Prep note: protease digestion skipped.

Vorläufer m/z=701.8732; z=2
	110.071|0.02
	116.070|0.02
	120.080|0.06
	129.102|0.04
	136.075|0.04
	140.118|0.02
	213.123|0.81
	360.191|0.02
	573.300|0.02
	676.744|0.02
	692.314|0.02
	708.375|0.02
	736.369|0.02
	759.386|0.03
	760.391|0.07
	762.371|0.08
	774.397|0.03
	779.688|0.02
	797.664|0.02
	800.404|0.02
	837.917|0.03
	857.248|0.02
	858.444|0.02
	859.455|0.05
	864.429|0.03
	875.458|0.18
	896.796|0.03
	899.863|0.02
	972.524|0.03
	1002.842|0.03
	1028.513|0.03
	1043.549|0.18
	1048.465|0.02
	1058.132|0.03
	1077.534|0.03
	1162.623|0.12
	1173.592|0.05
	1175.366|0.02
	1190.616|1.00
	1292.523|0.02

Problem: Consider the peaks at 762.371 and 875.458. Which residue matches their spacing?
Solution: The peaks are 113.087 apart, matching leucine or isoleucine (L/I) with residue mass 113.084.

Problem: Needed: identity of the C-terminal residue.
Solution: P, proline.

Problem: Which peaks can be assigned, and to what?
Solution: y1 +P (116.07), y2 +P (213.12), y3 +F (360.19), b7 (762.37), b8 +L (875.46), b10 +PA (1043.55), b11 +F (1190.62), b11-NH3 (1173.59), a11 (1162.62), imm. F (120.08), imm. Y (136.08)

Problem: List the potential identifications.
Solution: KEYGANVLPAFPP (0.99)

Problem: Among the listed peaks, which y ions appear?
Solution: y1, y2 and y3.

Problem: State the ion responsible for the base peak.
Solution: m/z 1190.616 represents b11, namely the first 11 residues (KEYGANVLPAF), charge 1+.